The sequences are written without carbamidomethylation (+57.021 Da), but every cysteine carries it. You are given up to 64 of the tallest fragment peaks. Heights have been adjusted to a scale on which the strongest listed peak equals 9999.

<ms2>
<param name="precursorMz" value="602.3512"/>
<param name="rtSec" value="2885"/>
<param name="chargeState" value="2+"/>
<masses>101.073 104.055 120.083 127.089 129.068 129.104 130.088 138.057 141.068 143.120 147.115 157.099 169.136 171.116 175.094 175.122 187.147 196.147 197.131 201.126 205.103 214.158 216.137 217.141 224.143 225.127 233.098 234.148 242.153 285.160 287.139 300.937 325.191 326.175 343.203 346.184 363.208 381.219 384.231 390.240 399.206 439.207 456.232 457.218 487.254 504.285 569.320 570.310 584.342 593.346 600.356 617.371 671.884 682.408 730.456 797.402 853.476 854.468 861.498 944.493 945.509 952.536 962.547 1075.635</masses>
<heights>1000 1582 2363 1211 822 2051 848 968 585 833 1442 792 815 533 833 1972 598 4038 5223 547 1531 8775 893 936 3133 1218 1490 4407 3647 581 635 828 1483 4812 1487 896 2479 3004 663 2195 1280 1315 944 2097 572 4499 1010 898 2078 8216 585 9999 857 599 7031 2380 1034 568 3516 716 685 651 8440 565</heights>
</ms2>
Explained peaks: 147.115 y1 +K; 234.148 y2 +S; 390.240 y4 +GV; 504.285 y5 +N; 617.371 y6 +I; 730.456 y7 +I; 861.498 y8 +M; 962.547 y9 +T; 1075.635 y10 +L; 242.153 b2 +QL; 343.203 b3 +T; 129.104 y1-H2O; 130.088 y1-NH3; 216.137 y2-H2O; 487.254 y5-NH3; 224.143 b2-H2O; 225.127 b2-NH3; 325.191 b3-H2O; 326.175 b3-NH3; 456.232 b4-H2O; 457.218 b4-NH3; 569.320 b5-H2O; 682.408 b6-H2O; 853.476 b8-H2O; 952.536 b9-H2O; 101.073 a1; 214.158 a2; 593.346 p-H2O^2; 157.099 internal GV; 205.103 internal TM-CO; 233.098 internal TM; 285.160 internal ING; 346.184 internal LTM; 384.231 internal INGV; 104.055 imm M
Best hit: QLTMIINGVSK
How sure: almost certain
Formula: C52H94N14O16S
Precursor error: +15.4 ppm
Intensity explained: 70%
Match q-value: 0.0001
Species: Brochothrix thermosphacta
Neutral mass: 1202.688 Da
Order not fixed by the main ion series: G8-V9

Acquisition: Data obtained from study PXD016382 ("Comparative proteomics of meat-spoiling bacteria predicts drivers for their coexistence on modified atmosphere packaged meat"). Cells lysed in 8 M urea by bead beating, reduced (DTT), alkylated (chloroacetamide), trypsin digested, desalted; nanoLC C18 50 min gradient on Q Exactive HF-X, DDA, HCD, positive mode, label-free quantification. The enzyme used for digestion was trypsin. The spectra come from Q Exactive HF-X, and fragmentation was by HCD.